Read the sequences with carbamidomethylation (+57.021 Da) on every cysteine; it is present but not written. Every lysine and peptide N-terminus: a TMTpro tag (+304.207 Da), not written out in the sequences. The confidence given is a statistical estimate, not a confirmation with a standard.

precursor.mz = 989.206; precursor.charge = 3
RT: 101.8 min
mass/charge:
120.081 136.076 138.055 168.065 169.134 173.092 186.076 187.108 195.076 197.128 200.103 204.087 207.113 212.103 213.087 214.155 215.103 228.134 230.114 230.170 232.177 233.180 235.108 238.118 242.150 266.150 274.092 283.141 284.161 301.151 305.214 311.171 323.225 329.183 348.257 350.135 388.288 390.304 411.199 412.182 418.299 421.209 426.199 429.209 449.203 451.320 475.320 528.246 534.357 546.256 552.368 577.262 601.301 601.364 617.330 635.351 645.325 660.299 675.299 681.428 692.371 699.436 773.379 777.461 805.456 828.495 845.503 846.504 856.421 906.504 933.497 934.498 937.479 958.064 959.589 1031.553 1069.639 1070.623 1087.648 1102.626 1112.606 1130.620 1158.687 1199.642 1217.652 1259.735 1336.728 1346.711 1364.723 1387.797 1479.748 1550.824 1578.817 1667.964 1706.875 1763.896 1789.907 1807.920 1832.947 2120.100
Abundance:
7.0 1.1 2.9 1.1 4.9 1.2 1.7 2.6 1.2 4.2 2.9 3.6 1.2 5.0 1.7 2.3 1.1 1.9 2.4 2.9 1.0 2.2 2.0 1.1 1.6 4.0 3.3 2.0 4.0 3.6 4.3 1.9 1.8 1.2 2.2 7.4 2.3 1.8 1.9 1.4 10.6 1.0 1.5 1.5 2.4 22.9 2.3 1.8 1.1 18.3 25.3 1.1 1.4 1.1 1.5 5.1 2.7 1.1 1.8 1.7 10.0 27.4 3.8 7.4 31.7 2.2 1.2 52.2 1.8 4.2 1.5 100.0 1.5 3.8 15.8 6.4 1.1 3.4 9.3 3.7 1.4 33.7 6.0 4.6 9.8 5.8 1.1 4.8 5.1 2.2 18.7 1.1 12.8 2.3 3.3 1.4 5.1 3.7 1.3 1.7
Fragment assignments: y(1) (451.320), y(2) (552.368), y(3) (699.436), y(4) (846.504), y(5) (959.589), y(6) (1087.648), y(7) (1158.687), y(8) (1259.735), y(9) (1387.797), b(1) (418.299), b(2) (475.320), b(3) (635.351), b(4) (692.371), b(5) (805.456), b(6) (934.498), b(7) (1031.553), b(8) (1130.620), b(9) (1217.652), b(10) (1364.723), b(11) (1479.748), b(12) (1578.817), b(13) (1706.875), b(14) (1807.920), b(17) (2120.100), y(2)-H2O (534.357), y(3)-H2O (681.428), y(4)-H2O (828.495), y(6)-H2O (1069.639), y(6)-NH3 (1070.623), b(8)-H2O (1112.606), b(9)-H2O (1199.642), b(10)-H2O (1346.711), b(14)-H2O (1789.907), a(1) (390.304), a(5) (777.461), a(6) (906.504), a(8) (1102.626), a(10) (1336.728), a(12) (1550.824), internal PV-CO (169.134), internal TA (173.092), internal VS (187.108), internal PV (197.128), internal AQ (200.103), internal SF-CO (207.113), internal QT-H2O (212.103), internal QI-CO (214.155), internal DV (215.103), internal VQ (228.134), internal QT (230.114), internal SF (235.108), internal QI (242.150), internal PVS-H2O (266.150), internal QTA-H2O (283.141), internal PVS (284.161), internal QTA (301.151), internal VQT-H2O (311.171), internal VQT (329.183), internal SFD (350.135), internal QTAQ (429.209), internal VSFD (449.203), internal PVSFD (546.256), internal PVSFDV (645.325), F immonium (120.081), cleaved tag (305.214)
Rank 1: IGCGIEPVSFDVQTAQIFFTK
Conf.: 0.99
Close rivals: none
PTMs: only the fixed ones
Formula: C124[13C]14H215N27[15N]4O38S
Share of listed intensity explained: 90%
Backbone bonds with an ion: 20 of 20
Source protein: SPRY domain containing 3 (Spryd3, F1M7P8)
Organism: Rattus norvegicus
Order taken from the database: none

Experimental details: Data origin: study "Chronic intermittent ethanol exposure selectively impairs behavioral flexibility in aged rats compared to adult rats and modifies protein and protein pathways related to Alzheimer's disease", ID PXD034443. Derived from Rattus norvegicus. Conditions of this sample: material: hippocampus; time: aged (70 weeks old at start); tmt mix: ethanol gavage and water gavage rats; fraction: 12. For digestion, trypsin was used. Instrument used: Q Exactive HF.